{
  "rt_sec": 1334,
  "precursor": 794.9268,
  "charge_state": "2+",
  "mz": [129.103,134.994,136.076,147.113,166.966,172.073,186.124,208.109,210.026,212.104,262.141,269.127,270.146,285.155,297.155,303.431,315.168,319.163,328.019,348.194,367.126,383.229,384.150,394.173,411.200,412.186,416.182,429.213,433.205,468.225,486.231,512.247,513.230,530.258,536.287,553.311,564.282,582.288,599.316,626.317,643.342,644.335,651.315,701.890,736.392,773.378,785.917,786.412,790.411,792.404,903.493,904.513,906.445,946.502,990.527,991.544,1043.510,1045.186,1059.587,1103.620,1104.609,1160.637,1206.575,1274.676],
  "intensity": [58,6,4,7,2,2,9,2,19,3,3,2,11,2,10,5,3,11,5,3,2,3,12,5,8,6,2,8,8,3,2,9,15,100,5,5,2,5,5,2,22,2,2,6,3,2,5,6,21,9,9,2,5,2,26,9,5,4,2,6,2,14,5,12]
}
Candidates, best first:
#1 EGKNGLSIFLPNGDK (90%)
Mods: none
Formula: C70H113N19O23
Theoretical neutral mass: 1587.8257 Da
Error: +8.4 ppm
Bond coverage: 13 of 14
Observed mass: 1587.839 Da
Residues whose order the peaks leave open: E1-G2
Annotated peaks:
- y1-H2O, 129.103
- y1, 147.113
- internal-NG, 172.073
- internal-GK, 186.124
- internal-PN, 212.104
- y2, 262.141
- internal-PNG, 269.127
- internal-NGL, 285.155
- b3-H2O, 297.155
- b3, 315.168
- y3, 319.163
- internal-SIF, 348.194
- internal-PNGD, 384.150
- b4-H2O, 411.200
- b4-NH3, 412.186
- y4-NH3, 416.182
- b4, 429.213
- y4, 433.205
- b5-H2O, 468.225
- b5, 486.231
- y5-H2O, 512.247
- y5-NH3, 513.230
- y5, 530.258
- b6-NH3, 582.288
- b6, 599.316
- y6-NH3, 626.317
- y6, 643.342
- y13(2+), 701.890
- y7-NH3, 773.378
- p-H2O(2+), 785.917
- p-NH3(2+), 786.412
- y7, 790.411
- y8, 903.493
- b9, 946.502
- y9, 990.527
- b10, 1059.587
- y10, 1103.620
- y11, 1160.637
- y12, 1274.676

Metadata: The proteins were cleaved with trypsin. Instrument: Q Exactive HF (fragmentation by HCD).